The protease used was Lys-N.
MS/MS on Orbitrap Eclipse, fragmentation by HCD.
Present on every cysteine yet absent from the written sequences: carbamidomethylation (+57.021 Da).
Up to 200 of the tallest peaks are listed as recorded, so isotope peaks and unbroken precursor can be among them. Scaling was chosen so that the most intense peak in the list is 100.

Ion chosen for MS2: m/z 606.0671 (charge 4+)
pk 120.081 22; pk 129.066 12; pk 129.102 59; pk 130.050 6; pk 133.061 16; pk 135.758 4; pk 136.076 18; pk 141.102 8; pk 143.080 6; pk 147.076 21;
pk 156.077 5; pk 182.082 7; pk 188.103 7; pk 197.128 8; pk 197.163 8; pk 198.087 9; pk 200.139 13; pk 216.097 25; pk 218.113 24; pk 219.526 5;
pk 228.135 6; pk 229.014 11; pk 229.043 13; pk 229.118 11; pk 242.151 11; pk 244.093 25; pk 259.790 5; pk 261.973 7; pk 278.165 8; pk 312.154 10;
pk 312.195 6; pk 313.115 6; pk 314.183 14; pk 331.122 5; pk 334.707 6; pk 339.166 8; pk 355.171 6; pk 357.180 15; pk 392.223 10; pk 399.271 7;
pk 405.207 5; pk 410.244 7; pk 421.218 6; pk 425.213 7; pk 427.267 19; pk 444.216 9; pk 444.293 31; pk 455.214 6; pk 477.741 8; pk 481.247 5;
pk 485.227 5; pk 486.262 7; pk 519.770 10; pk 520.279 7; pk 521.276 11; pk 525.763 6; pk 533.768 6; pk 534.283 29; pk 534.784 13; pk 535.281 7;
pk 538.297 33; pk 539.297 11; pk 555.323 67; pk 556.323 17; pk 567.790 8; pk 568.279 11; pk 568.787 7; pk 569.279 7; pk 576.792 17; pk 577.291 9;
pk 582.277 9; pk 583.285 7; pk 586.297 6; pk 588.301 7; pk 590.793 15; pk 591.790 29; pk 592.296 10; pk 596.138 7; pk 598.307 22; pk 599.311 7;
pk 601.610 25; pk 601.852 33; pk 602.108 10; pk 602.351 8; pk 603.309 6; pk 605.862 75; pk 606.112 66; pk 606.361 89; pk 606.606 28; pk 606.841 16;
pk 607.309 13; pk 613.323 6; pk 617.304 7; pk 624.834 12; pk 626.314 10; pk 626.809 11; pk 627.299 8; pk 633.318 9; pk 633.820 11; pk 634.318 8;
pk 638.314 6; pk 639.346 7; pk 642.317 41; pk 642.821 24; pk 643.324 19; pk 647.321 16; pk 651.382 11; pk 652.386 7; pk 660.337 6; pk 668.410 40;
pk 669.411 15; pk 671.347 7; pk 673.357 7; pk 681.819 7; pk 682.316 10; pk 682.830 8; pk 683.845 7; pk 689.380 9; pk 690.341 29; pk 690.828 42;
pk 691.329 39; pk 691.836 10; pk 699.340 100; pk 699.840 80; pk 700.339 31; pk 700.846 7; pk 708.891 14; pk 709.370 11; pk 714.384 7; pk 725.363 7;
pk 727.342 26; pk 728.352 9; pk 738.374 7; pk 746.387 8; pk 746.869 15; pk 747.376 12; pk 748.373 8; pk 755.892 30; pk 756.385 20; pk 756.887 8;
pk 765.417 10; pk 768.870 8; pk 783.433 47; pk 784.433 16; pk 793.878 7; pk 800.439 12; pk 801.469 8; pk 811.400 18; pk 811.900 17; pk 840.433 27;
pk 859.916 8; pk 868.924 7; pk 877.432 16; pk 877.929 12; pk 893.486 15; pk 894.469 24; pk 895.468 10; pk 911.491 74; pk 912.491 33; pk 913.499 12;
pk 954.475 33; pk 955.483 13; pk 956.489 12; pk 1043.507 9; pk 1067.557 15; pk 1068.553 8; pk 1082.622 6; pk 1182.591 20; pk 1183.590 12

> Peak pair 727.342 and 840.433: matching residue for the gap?
Gap of 113.091 observed, consistent with residue mass 113.084 for leucine or isoleucine (L/I).

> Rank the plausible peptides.
KANLQIDQINTDLNLERSHAQ, very strong, 99%

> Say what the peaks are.
147.076 (y1); 218.113 (y2); 355.171 (y3); 598.307 (y5); 727.342 (y6); 840.433 (y7); 954.475 (y8); 477.741 (y8++); 1067.557 (y9); 534.283 (y9++); 1182.591 (y10); 591.790 (y10++); 642.317 (y11++); 699.340 (y12++); 755.892 (y13++); 877.432 (y15++); 200.139 (b2); 314.183 (b3); 427.267 (b4); 555.323 (b5); 278.165 (b5++); 668.410 (b6); 334.707 (b6++); 783.433 (b7); 392.223 (b7++); 911.491 (b8); 129.066 (y1-H2O); 130.050 (y1-NH3); 525.763 (y9-NH3++); 633.318 (y11-H2O++); 690.341 (y12-H2O++); 690.828 (y12-NH3++); 746.869 (y13-H2O++); 811.400 (y14-NH3++); 868.924 (y15-NH3++); 410.244 (b4-NH3); 538.297 (b5-NH3); 651.382 (b6-NH3); 765.417 (b7-H2O); 893.486 (b8-H2O); 894.469 (b8-NH3); 399.271 (a4); 188.103 (internal-NT-CO); 198.087 (internal-NT-H2O); 216.097 (internal-NT); 228.135 (internal-NL); 229.118 (internal-ID); 242.151 (internal-LQ); 244.093 (internal-DQ); 313.115 (internal-NTD-H2O); 331.122 (internal-NTD); 357.180 (internal-QID); 534.784 (y9++ isotope); 535.281 (y9++ 2nd isotope); 539.297 (b5-NH3 isotope); 556.323 (b5 isotope); 592.296 (y10++ isotope); 599.311 (y5 isotope); 633.820 (y11-H2O++ isotope); 634.318 (y11-H2O++ 2nd isotope); 642.821 (y11++ isotope); 643.324 (y11++ 2nd isotope); 652.386 (b6-NH3 isotope); 669.411 (b6 isotope); 691.329 (y12-NH3++ isotope); 691.836 (y12-NH3++ 2nd isotope); 699.840 (y12++ isotope); 700.339 (y12++ 2nd isotope); 700.846 (y12++ 3rd isotope); 747.376 (y13-H2O++ isotope); 784.433 (b7 isotope); 811.900 (y14-NH3++ isotope); 877.929 (y15++ isotope); 895.468 (b8-NH3 isotope); 912.491 (b8 isotope); 913.499 (b8 2nd isotope); 955.483 (y8 isotope); 956.489 (y8 2nd isotope); 1068.553 (y9 isotope); 1183.590 (y10 isotope)

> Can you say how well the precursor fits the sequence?
Using the theoretical m/z of 606.0675, one obtains an error of -0.6 ppm.

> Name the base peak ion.
m/z 699.340 is identified as y12++, representing the last 12 residues (NTDLNLERSHAQ), charge 2+.

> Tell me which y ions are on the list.
y1, y2, y3, y5, y6, y7, y8, y9, y10, y11, y12, y13 and y15.

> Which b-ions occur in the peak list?
b2, b3, b4, b5, b6, b7 and b8.